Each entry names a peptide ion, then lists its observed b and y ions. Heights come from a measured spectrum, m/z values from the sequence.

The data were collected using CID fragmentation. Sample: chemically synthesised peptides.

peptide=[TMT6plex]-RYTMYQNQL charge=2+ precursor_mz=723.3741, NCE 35
picco 657.827: 1.000 "b8^2"
picco 593.797: 0.220 "b7^2"
picco 1072.545: 0.110 "b6"
picco 944.486: 0.080 "b5"
picco 1186.588: 0.070 "b7"
picco 536.776: 0.060 "b6^2"
picco 650.382: 0.060 "b3"
picco 781.423: 0.060 "b4"
picco 386.271: 0.030 "b1"
picco 665.325: 0.030 "y5"
picco 549.335: 0.020 "b2"

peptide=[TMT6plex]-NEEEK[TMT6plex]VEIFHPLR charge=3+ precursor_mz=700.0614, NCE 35
picco 788.935: 1.000 "b9^2"
picco 857.464: 1.000 "b10^2"
picco 962.533: 0.970 "b12^2"
picco 669.383: 0.930 "y5"
picco 658.859: 0.660 "b7^2"
picco 715.401: 0.560 "b8^2"
picco 813.464: 0.520 "y11^2"
picco 684.422: 0.450 "y9^2"
picco 473.256: 0.370 "b2"
picco 782.467: 0.360 "y6"
picco 544.803: 0.350 "b5^2"
picco 877.986: 0.320 "y12^2"
picco 594.337: 0.290 "b6^2"
picco 911.510: 0.270 "y7"
picco 522.315: 0.240 "y4"
picco 731.341: 0.240 "b4"
picco 602.298: 0.230 "b3"
picco 748.943: 0.230 "y10^2"
picco 385.256: 0.180 "y3"
picco 905.991: 0.140 "b11^2"
picco 1010.578: 0.120 "y8"
picco 344.213: 0.080 "b1"
picco 505.793: 0.050 "y8^2"
picco 1576.862: 0.050 "b9"
picco 288.203: 0.040 "y2"
picco 1316.710: 0.030 "b7"
picco 1429.794: 0.030 "b8"
picco 261.661: 0.020 "y4^2"
picco 335.195: 0.020 "y5^2"
picco 456.259: 0.020 "y7^2"
picco 1088.599: 0.020 "b5"
picco 1187.667: 0.020 "b6"
picco 1713.921: 0.010 "b10"

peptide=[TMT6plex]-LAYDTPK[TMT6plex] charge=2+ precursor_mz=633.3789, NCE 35
picco 692.382: 1.000 "b4"
picco 574.376: 0.680 "y3"
picco 376.276: 0.270 "y1"
picco 473.328: 0.270 "y2"
picco 923.504: 0.240 "y6"
picco 414.291: 0.170 "b2"
picco 577.355: 0.170 "b3"
picco 852.466: 0.160 "y5"
picco 343.254: 0.150 "b1"
picco 793.429: 0.140 "b5"
picco 689.403: 0.090 "y4"
picco 345.205: 0.010 "y4^2"
picco 462.255: 0.010 "y6^2"

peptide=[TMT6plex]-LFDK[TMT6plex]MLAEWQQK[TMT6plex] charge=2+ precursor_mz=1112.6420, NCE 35
picco 810.471: 1.000 "y9^2"
picco 1619.934: 0.430 "y9"
picco 1406.812: 0.420 "b8"
picco 818.472: 0.380 "y4"
picco 605.350: 0.340 "b3"
picco 1018.552: 0.330 "y6"
picco 1093.648: 0.260 "b5"
picco 1206.732: 0.240 "b6"
picco 947.515: 0.230 "y5"
picco 1277.769: 0.200 "b7"
picco 941.518: 0.170 "y11^2"
picco 1131.636: 0.160 "y7"
picco 962.608: 0.140 "b4"
picco 1720.950: 0.140 "b10"
picco 1262.677: 0.130 "y8"
picco 1592.891: 0.130 "b9"
picco 376.276: 0.110 "y1"
picco 504.334: 0.100 "y2"
picco 632.393: 0.090 "y3"
picco 1849.008: 0.090 "b11"
picco 860.978: 0.080 "b10^2"
picco 867.984: 0.080 "y10^2"
picco 925.008: 0.080 "b11^2"
picco 1882.030: 0.080 "y11"
picco 1734.961: 0.060 "y10"
picco 490.323: 0.050 "b2"
picco 703.910: 0.050 "b8^2"
picco 343.254: 0.040 "b1"
picco 603.870: 0.030 "b6^2"
picco 796.949: 0.030 "b9^2"
picco 631.842: 0.020 "y8^2"
picco 639.388: 0.010 "b7^2"

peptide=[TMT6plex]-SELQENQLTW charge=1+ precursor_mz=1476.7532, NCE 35
picco 1171.616: 1.000 "b8"
picco 1058.532: 0.930 "b7"
picco 1272.663: 0.880 "b9"
picco 816.430: 0.350 "b5"
picco 930.473: 0.310 "b6"
picco 687.387: 0.240 "b4"
picco 559.329: 0.100 "b3"
picco 446.245: 0.070 "b2"
picco 1031.516: 0.020 "y8"

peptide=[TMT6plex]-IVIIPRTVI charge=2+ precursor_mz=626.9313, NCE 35
picco 910.608: 1.000 "y8"
picco 668.491: 0.750 "b4"
picco 343.254: 0.510 "b1"
picco 811.540: 0.470 "y7"
picco 555.407: 0.440 "b3"
picco 442.323: 0.350 "b2"
picco 461.326: 0.260 "b6^2"
picco 585.372: 0.260 "y5"
picco 698.456: 0.220 "y6"
picco 561.384: 0.180 "b8^2"
picco 511.850: 0.140 "b7^2"
picco 231.170: 0.040 "y2"
picco 455.808: 0.020 "y8^2"
picco 488.319: 0.020 "y4"
picco 921.645: 0.010 "b6"

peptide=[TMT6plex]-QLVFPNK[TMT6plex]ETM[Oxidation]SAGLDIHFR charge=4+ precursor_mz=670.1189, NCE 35
picco 654.342: 1.000 "y15^3"
picco 717.450: 0.310 "b4"
picco 857.463: 0.300 "y7"
picco 570.381: 0.240 "b3"
picco 643.405: 0.230 "b7^2"
picco 707.927: 0.220 "b8^2"
picco 687.357: 0.210 "y5"
picco 939.513: 0.170 "b13^2"
picco 572.330: 0.140 "y4"
picco 981.009: 0.140 "y15^2"
picco 758.450: 0.120 "b9^2"
picco 911.003: 0.110 "b12^2"
picco 786.096: 0.100 "b17^3"
picco 800.441: 0.090 "y6"
picco 831.968: 0.090 "b10^2"
picco 875.484: 0.090 "b11^2"
picco 459.246: 0.080 "y3"
picco 632.311: 0.080 "y11^2"
picco 928.500: 0.080 "y8"
picco 1053.569: 0.080 "b15^2"
picco 508.270: 0.070 "y9^2"
picco 835.119: 0.070 "b18^3"
picco 471.313: 0.060 "b2"
picco 703.365: 0.060 "y16^3"
picco 1015.532: 0.060 "y9"
picco 230.127: 0.050 "y3^2"
picco 322.187: 0.050 "y2"
picco 429.235: 0.050 "y7^2"
picco 464.754: 0.050 "y8^2"
picco 1054.543: 0.050 "y16^2"
picco 400.724: 0.040 "y6^2"
picco 581.787: 0.040 "y10^2"
picco 736.388: 0.040 "y17^3"
picco 286.669: 0.030 "y4^2"
picco 621.991: 0.030 "y14^3"
picco 696.832: 0.030 "y12^2"
picco 932.483: 0.030 "y14^2"
picco 358.229: 0.020 "b1"
picco 814.502: 0.020 "b5"
picco 996.055: 0.020 "b14^2"
picco 1110.111: 0.020 "b16^2"
picco 1162.567: 0.020 "y10"
picco 344.182: 0.010 "y5^2"
picco 774.082: 0.010 "y18^3"

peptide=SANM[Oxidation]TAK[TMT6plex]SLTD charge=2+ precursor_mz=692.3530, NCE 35
picco 625.834: 1.000 "b10^2"
picco 575.310: 0.725 "b9^2"
picco 613.318: 0.561 "y9^2"
picco 949.497: 0.450 "b7"
picco 792.466: 0.330 "y5"
picco 863.504: 0.264 "y6"
picco 964.551: 0.209 "y7"
picco 1036.529: 0.176 "b8"
picco 435.209: 0.121 "y4"
picco 518.768: 0.110 "b8^2"
picco 592.240: 0.099 "b6"
picco 235.092: 0.088 "y2"
picco 475.252: 0.088 "b7^2"
picco 648.837: 0.088 "y10^2"
picco 420.155: 0.077 "b4"
picco 556.297: 0.077 "y8^2"
picco 1149.614: 0.077 "b9"
picco 521.202: 0.055 "b5"
picco 348.177: 0.044 "y3"
picco 1111.587: 0.033 "y8"
picco 273.119: 0.022 "b3"
picco 482.779: 0.022 "y7^2"
picco 1225.630: 0.022 "y9"

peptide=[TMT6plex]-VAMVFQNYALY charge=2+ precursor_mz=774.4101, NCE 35
picco 1253.655: 1.000 "b9"
picco 630.385: 0.750 "b4"
picco 295.165: 0.375 "y2"
picco 905.512: 0.375 "b6"
picco 1019.555: 0.375 "b7"
picco 1182.618: 0.375 "b8"
picco 531.316: 0.250 "b3"
picco 918.436: 0.250 "y7"
picco 643.309: 0.125 "y5"

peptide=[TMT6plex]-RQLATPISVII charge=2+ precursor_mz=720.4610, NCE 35
picco 654.914: 1.000 "b10^2"
picco 598.372: 0.880 "b9^2"
picco 548.837: 0.200 "b8^2"
picco 641.423: 0.120 "y6"
picco 698.451: 0.120 "b4"
picco 505.321: 0.100 "b7^2"
picco 799.499: 0.070 "b5"
picco 1195.736: 0.070 "b9"
picco 627.414: 0.050 "b3"
picco 1009.636: 0.040 "b7"
picco 1096.668: 0.030 "b8"
picco 245.186: 0.020 "y2"
picco 386.271: 0.010 "b1"
picco 400.253: 0.010 "b5^2"
picco 514.330: 0.010 "b2"

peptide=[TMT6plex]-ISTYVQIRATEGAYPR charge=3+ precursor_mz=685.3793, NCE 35
picco 856.442: 1.000 "y15^2"
picco 891.983: 0.933 "b14^2"
picco 810.451: 0.907 "b13^2"
picco 746.422: 0.653 "b11^2"
picco 563.294: 0.600 "y5"
picco 793.466: 0.440 "b5"
picco 940.509: 0.387 "b15^2"
picco 864.421: 0.347 "y8"
picco 694.397: 0.333 "b4"
picco 774.933: 0.307 "b12^2"
picco 595.858: 0.293 "b8^2"
picco 921.524: 0.240 "b6"
picco 343.254: 0.187 "b1"
picco 631.336: 0.173 "y11^2"
picco 531.334: 0.133 "b3"
picco 812.926: 0.133 "y14^2"
picco 567.307: 0.107 "y10^2"
picco 692.336: 0.107 "y6"
picco 1034.608: 0.107 "b7"
picco 272.172: 0.080 "y2"
picco 430.286: 0.080 "b2"
picco 506.272: 0.080 "y4"
picco 762.402: 0.080 "y13^2"
picco 397.196: 0.053 "y7^2"
picco 435.235: 0.053 "y3"
picco 510.765: 0.027 "y9^2"
picco 253.640: 0.013 "y4^2"
picco 346.672: 0.013 "y6^2"
picco 1020.522: 0.013 "y9"

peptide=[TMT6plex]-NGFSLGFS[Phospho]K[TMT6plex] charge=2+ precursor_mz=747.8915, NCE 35
picco 690.343: 1.000 "y3"
picco 376.276: 0.237 "y1"
picco 635.335: 0.186 "b4"
picco 548.303: 0.136 "b3"
picco 344.213: 0.051 "b1"
picco 543.274: 0.051 "y2"
picco 805.441: 0.051 "b6"
picco 860.448: 0.051 "y5"
picco 952.509: 0.051 "b7"
picco 401.235: 0.034 "b2"
picco 947.480: 0.034 "y6"
picco 1119.507: 0.034 "b8"
picco 1151.570: 0.034 "y8"
picco 576.289: 0.017 "y8^2"
picco 1094.548: 0.017 "y7"

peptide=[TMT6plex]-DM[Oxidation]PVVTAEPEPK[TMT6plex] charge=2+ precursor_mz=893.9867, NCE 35
picco 473.328: 1.000 "y2"
picco 699.424: 0.910 "y4"
picco 1088.550: 0.580 "b8"
picco 1314.645: 0.490 "b10"
picco 787.422: 0.320 "b5"
picco 1000.551: 0.280 "y7"
picco 376.276: 0.220 "y1"
picco 1295.741: 0.210 "y10"
picco 828.466: 0.160 "y5"
picco 1099.620: 0.150 "y8"
picco 345.197: 0.140 "b1"
picco 959.507: 0.110 "b7"
picco 688.354: 0.100 "b4"
picco 1442.776: 0.100 "y11"
picco 492.233: 0.090 "b2"
picco 899.504: 0.040 "y6"
picco 1411.698: 0.040 "b11"
picco 589.285: 0.020 "b3"
picco 648.374: 0.020 "y10^2"
picco 1198.688: 0.020 "y9"
picco 1185.602: 0.010 "b9"